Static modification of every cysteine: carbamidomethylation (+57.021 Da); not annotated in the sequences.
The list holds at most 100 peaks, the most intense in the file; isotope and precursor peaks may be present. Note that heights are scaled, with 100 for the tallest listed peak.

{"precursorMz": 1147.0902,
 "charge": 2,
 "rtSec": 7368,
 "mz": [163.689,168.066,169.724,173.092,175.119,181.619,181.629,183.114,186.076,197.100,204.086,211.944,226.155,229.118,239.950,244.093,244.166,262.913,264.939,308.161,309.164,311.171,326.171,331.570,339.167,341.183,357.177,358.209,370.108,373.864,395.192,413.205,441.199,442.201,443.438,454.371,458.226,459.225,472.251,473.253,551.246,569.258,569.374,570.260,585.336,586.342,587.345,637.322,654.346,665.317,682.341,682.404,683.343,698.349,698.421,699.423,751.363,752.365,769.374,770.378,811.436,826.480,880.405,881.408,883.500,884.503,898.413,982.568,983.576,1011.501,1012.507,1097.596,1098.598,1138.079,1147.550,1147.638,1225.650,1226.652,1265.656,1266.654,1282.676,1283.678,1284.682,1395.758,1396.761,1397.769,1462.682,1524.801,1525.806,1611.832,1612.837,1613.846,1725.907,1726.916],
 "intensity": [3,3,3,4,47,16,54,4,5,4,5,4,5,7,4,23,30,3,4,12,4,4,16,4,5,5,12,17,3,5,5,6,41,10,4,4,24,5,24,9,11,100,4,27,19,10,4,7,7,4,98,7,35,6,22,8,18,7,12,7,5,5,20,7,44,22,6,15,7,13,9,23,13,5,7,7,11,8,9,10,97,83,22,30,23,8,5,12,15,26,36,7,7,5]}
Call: (-17.03)-QTLDQLSEIGQDVGQLLNNPK
Reliability: 0.99
Other contenders: n/a
Explained intensity: 83%
Residues whose order the peaks leave open: Q1-L3, P20-K21
Fragment annotation: y2-H2O (226.155) | internal LD (229.118) | internal DQ (244.093) | y2 (244.166) | b3-H2O (308.161) | b3-H2O isotope (309.164) | b3 (326.171) | y3-NH3 (341.183) | internal LDQ (357.177) | y3 (358.209) | a4 (413.205) | b4 (441.199) | b4 isotope (442.201) | internal TLDQ (458.226) | internal TLDQ isotope (459.225) | y4 (472.251) | y4 isotope (473.253) | b5-H2O (551.246) | b5 (569.258) | b5 isotope (570.260) | y5 (585.336) | y5 isotope (586.342) | y5 2nd isotope (587.345) | a6 (654.346) | b6-NH3 (665.317) | b6 (682.341) | b6 isotope (683.343) | y6 (698.421) | y6 isotope (699.423) | b7-H2O (751.363) | b7-H2O isotope (752.365) | b7 (769.374) | b7 isotope (770.378) | y7 (826.480) | b8-H2O (880.405) | b8-H2O isotope (881.408) | y8 (883.500) | y8 isotope (884.503) | b8 (898.413) | y9 (982.568) | y9 isotope (983.576) | b9 (1011.501) | b9 isotope (1012.507) | y10 (1097.596) | y10 isotope (1098.598) | precursor-H2O 2+ (1138.079) | y11 (1225.650) | y11 isotope (1226.652) | y12-NH3 (1265.656) | y12-NH3 isotope (1266.654) | y12 (1282.676) | y12 isotope (1283.678) | y12 2nd isotope (1284.682) | y13 (1395.758) | y13 isotope (1396.761) | y13 2nd isotope (1397.769) | y14 (1524.801) | y14 isotope (1525.806) | y15 (1611.832) | y15 isotope (1612.837) | y15 2nd isotope (1613.846)

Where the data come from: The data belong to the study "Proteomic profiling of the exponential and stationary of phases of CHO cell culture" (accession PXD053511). Sample source (organism): Cricetulus griseus. Recorded for this sample: strain: CHO-K1GS (non-antibody producing); material: cell pellet; medium: CD FortiCHO with 4 mM L-glutamine; treatment: cycloheximide before harvest; dose: 100 µg/ml for 5 min; time: 96 h (exponential phase). The peptides come from proteins digested with trypsin. Run on Orbitrap Eclipse, fragmented with HCD.